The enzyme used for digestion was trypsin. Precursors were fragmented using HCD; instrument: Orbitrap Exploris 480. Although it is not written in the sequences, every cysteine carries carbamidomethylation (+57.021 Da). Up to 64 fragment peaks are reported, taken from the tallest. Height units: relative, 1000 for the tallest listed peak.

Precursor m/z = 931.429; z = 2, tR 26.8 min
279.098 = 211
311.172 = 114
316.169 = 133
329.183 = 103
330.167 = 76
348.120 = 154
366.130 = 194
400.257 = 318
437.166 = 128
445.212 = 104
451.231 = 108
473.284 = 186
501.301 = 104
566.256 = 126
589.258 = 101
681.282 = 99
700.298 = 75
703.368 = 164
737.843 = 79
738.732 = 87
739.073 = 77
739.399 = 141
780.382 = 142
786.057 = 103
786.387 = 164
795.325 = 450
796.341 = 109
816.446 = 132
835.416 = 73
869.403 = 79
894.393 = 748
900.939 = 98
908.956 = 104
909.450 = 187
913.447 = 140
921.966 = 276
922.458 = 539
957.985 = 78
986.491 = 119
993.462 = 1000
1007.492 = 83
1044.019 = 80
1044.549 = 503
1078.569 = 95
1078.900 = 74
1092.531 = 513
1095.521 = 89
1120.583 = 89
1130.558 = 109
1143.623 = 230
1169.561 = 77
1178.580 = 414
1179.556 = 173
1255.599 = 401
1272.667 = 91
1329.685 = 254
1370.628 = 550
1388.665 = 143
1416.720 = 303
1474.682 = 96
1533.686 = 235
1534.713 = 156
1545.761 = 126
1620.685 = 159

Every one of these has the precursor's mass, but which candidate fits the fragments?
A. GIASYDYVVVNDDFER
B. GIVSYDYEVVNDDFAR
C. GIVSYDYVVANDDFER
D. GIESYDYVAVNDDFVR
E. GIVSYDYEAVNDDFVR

A, that is, GIASYDYVVVNDDFER. Matches (b and y ions) = 12 for A, 0 for B, 4 for C, 0 for D and 0 for E.

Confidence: 99%
Fragment annotation: 311.172 is b4-H2O, 329.183 is b4, 348.120 is int. SYD-H2O, 366.130 is int. SYD, 437.166 is int. ASYD, 451.231 is y3, 566.256 is y4, 589.258 is b6-H2O, 681.282 is y5, 795.325 is y6, 869.403 is b8, 894.393 is y7, 993.462 is y8, 1092.531 is y9, 1255.599 is y10, 1370.628 is y11, 1533.686 is y12